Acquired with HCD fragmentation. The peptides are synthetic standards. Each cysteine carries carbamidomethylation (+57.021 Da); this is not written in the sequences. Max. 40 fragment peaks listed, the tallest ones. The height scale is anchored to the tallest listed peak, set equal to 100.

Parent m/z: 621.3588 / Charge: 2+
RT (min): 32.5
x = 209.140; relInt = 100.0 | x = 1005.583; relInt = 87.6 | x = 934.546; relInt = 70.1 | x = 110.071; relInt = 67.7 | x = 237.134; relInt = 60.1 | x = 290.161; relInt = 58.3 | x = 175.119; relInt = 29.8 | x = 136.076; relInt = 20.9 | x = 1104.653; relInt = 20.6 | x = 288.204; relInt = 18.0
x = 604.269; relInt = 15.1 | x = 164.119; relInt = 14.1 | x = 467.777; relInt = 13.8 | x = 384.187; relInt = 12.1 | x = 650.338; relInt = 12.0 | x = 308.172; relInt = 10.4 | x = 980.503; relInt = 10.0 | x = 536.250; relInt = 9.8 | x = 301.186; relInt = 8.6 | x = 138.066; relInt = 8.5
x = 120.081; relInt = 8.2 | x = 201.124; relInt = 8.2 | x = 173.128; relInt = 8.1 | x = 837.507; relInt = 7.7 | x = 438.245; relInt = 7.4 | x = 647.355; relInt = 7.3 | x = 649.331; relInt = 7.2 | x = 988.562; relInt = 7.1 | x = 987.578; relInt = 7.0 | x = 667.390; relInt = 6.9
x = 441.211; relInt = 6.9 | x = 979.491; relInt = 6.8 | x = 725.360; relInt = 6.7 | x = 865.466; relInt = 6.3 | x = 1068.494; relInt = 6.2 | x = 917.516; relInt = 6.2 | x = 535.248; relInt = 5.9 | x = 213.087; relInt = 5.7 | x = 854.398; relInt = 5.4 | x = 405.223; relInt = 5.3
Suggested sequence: HVAPGLHLELR [secure]
PTMs: none; Chemical formula: C56H92N18O14; Bonds covered: 7 of 10; Observed mass: 1240.703 Da
Labelled peaks: 175.119 is y1; 288.204 is y2; 667.390 is y5; 934.546 is y8; 467.777 is y8^2; 1005.583 is y9; 1104.653 is y10; 237.134 is b2; 308.172 is b3; 405.223 is b4; 917.516 is y8-NH3; 987.578 is y9-H2O; 988.562 is y9-NH3; 290.161 is b3-H2O; 209.140 is a2; 647.355 is int PGLHLE; 110.071 is imm. H